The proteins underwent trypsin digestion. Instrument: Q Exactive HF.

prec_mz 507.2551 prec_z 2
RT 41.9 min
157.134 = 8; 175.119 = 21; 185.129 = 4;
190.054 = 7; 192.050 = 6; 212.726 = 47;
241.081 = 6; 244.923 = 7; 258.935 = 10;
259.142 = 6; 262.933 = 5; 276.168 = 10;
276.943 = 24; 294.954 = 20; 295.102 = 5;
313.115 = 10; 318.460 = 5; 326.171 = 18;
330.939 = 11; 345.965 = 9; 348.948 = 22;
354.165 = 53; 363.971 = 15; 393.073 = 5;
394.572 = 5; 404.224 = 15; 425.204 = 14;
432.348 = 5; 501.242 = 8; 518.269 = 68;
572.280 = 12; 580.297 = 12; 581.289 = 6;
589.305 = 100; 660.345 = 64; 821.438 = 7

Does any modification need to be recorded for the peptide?
Yes. Mods: cyclisation to pyroglutamate on the N-terminus.

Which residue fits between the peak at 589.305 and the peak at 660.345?
The gap amounts to 71.040; the matching residue is alanine (A) at residue mass 71.037.

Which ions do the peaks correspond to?
157.134 -> internal LA-CO; 175.119 -> y1; 185.129 -> internal LA; 241.081 -> b2; 259.142 -> y2-NH3; 276.168 -> y2; 326.171 -> a3; 354.165 -> b3; 404.224 -> y3; 425.204 -> b4; 501.242 -> y4-NH3; 518.269 -> y4; 572.280 -> y5-NH3; 589.305 -> y5; 660.345 -> y6

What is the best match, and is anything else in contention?
(-17.03)-QELAANQTR (confidence 99%)

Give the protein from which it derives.
Uncharacterized protein (CHLRE_17g723200v5, A0A2K3CQF5), residues 227 to 235.

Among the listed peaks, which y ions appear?
y1, y2, y3, y4, y5 and y6.